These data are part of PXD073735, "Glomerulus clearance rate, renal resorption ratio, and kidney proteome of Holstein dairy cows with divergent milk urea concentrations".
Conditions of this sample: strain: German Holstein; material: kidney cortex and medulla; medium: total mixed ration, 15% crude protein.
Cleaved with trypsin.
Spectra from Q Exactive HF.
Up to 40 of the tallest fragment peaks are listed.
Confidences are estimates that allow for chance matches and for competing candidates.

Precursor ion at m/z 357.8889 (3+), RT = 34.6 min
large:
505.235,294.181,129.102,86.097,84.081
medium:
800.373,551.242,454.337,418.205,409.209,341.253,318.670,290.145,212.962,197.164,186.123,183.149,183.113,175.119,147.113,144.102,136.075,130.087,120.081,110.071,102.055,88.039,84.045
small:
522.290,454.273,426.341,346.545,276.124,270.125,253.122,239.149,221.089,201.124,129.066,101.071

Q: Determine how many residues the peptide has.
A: 9 residues.

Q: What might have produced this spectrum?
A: KLVILSQDR
Match probability: 0.99

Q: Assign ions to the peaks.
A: 84.045 [imm. Q-17], 84.081 [imm. K-17], 86.097 [imm. L/I], 88.039 [imm. D], 101.071 [imm. Q], 175.119 [y1], 253.122 [y4^2], 290.145 [y2], 341.253 [b3], 418.205 [y3], 426.341 [a4], 454.337 [b4], 505.235 [y4]